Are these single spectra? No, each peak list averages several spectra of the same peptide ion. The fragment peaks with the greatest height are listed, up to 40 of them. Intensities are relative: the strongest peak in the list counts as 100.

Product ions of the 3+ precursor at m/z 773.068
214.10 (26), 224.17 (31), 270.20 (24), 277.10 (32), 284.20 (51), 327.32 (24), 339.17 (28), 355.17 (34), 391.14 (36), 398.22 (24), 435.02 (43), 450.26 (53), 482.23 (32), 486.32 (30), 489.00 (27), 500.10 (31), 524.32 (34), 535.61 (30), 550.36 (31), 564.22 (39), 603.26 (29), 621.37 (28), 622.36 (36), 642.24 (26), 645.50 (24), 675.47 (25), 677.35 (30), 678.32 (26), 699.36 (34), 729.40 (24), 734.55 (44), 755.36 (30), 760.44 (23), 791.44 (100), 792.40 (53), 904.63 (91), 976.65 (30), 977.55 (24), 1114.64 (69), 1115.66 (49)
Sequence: [Acetyl]-MFENITAAPADPILGLADLFR
Confidence: 99%
Mods: acetylation on the N-terminus
Elemental formula: C106H165N25O31S
Calculated mass: 2316.1824 Da
Interpreted peaks:
214.10 26 n/a
224.17 31 n/a
270.20 24 n/a
277.10 32 n/a
284.20 51 n/a
327.32 24 n/a
339.17 28 b5^2
355.17 34 n/a
391.14 36 n/a
398.22 24 n/a
435.02 43 y3
450.26 53 b3
482.23 32 n/a
486.32 30 n/a
489.00 27 n/a
500.10 31 n/a
524.32 34 n/a
535.61 30 n/a
550.36 31 y4
564.22 39 b4
603.26 29 y5-H2O
621.37 28 y5
622.36 36 n/a
642.24 26 n/a
645.50 24 n/a
675.47 25 n/a
677.35 30 b5
678.32 26 n/a
699.36 34 y13^2
729.40 24 n/a
734.55 44 y6
755.36 30 n/a
760.44 23 b6-H2O
791.44 100 y7
792.40 53 n/a
904.63 91 y8
976.65 30 n/a
977.55 24 n/a
1114.64 69 y10
1115.66 49 y10 13C

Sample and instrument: The sample originates from Escherichia coli. Note that fragmentation was by HCD. MS2 resolution: low (0.5 m/z tolerance).